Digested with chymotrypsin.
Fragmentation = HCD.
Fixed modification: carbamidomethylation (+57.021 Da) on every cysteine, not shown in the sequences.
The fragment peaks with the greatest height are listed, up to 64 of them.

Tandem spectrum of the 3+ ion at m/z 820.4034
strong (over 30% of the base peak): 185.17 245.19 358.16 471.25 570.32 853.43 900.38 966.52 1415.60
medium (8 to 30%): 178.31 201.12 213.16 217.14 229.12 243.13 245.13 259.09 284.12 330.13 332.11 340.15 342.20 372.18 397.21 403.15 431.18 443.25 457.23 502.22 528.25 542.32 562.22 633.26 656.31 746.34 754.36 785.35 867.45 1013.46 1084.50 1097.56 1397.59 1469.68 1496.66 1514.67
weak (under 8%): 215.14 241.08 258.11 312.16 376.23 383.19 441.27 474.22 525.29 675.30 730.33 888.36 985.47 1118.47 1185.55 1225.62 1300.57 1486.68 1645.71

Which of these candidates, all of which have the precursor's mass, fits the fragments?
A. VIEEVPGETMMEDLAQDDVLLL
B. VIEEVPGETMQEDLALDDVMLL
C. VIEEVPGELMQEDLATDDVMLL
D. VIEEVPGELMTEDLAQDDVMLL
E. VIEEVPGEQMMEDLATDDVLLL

Candidate C. Count of matched b and y ions: 6 for A, 7 for B, 11 for C, 9 for D and 6 for E.

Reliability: 0.99
Assignments:
185.17: a2
213.16: b2
245.19: y2
284.12: int(PGE)
330.13: int(DDV)
332.11: int(TDD)
340.15: int(EEV-H2O)
342.20: b3
358.16: int(EEV)
372.18: int(IEE)
376.23: y3
383.19: int(EVPG)
397.21: int(PGEL)
403.15: int(ATDD)
431.18: int(TDDV)
443.25: a4
471.25: b4
528.25: int(PGELM)
542.32: a5
570.32: b5
656.31: int(PGELMQ)
853.43: b8
966.52: b9
1097.56: b10
1225.62: b11
1469.68: b13